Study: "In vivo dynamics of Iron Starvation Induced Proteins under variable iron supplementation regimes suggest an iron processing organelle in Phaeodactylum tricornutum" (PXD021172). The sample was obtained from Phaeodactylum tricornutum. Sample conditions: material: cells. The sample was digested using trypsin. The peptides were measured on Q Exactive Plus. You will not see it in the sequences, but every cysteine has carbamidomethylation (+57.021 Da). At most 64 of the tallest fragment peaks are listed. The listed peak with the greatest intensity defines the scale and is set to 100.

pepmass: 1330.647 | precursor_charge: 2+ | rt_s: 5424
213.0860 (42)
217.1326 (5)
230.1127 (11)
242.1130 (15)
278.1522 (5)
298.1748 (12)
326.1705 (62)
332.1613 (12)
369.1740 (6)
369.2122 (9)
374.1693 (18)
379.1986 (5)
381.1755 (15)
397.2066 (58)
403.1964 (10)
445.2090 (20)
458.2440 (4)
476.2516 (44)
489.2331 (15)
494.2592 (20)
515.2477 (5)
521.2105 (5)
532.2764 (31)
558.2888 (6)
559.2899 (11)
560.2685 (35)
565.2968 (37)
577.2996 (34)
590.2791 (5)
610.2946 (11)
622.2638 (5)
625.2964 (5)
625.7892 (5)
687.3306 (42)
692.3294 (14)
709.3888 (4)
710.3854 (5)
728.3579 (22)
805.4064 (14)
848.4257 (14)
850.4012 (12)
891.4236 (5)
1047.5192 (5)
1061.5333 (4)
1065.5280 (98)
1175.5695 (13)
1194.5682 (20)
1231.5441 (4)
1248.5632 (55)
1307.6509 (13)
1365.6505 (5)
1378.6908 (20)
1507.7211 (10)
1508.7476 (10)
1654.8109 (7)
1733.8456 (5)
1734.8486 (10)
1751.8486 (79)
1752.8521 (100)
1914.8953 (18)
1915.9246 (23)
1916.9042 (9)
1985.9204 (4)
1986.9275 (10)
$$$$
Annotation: y2 (278.15) | y3 (379.20) | y4 (476.25) | y5 (577.30) | y6 (692.33) | y7 (805.41) | y9 (1065.53) | y10 (1194.57) | y11 (1307.65) | y12 (1378.69) | y13 (1507.72) | y14 (1654.81) | y15 (1751.85) | y16 (1914.90) | y17 (1985.92) | y4-H2O (458.24) | y5-H2O (559.29) | y5-NH3 (560.27) | y9-H2O (1047.52) | y15-H2O (1733.85) | y15-NH3 (1734.85) | b3-H2O (332.16) | b7-H2O (728.36) | b8-H2O (891.42) | int. PDL (326.17) | int. PFE (374.17) | int. PDLA (397.21) | int. PFEA (445.21) | int. PYID (489.23) | int. PFEAL (558.29) | int. PYIDT (590.28) | int. PFEALE (687.33) | y15 isotope (1752.85) | y17 isotope (1986.93)
Putative IDs:
* YSVPDLAYPFEALEPYIDTPTMK: 0.99
PTMs: none; Theoretical neutral mass: 2659.2768 Da; Intensity explained: 67%; Bond coverage: 15 of 22; Measured neutral mass: 2659.279 Da